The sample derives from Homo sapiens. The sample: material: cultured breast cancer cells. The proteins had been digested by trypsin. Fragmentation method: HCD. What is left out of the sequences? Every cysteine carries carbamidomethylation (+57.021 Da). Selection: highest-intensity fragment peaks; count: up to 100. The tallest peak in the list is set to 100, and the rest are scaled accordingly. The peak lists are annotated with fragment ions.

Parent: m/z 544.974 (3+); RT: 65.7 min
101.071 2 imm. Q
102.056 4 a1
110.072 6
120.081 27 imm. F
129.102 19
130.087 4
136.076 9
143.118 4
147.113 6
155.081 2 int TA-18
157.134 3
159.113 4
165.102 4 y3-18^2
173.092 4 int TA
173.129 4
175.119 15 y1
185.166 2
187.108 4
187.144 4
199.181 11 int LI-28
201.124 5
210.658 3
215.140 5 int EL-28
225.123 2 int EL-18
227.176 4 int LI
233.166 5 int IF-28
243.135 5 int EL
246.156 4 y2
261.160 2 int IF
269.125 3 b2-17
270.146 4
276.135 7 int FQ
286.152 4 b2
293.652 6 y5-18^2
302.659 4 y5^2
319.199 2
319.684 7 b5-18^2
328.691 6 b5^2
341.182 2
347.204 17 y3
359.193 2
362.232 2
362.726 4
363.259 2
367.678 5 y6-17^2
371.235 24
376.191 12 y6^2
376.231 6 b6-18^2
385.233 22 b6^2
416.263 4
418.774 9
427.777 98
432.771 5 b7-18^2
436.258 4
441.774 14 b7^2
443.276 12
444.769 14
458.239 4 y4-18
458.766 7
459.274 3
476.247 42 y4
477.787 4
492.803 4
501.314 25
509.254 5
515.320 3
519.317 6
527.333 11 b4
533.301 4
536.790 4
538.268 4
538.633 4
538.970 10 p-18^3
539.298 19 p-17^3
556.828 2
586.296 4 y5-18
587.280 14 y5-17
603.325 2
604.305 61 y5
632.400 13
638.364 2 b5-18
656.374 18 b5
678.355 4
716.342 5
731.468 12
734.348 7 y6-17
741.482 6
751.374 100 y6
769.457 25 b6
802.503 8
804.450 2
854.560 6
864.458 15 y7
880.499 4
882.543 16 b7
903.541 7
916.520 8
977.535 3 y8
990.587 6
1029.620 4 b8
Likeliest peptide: ERLKELIFQETAR
Match probability: 99%
Modifications: none
Formula: C72H121N21O22
Calculated mass: 1631.8995 Da
Backbone bonds with an ion: 10 of 12
Protein's organism: Homo sapiens
Order not fixed by the main ion series: E1-R2, L3-K4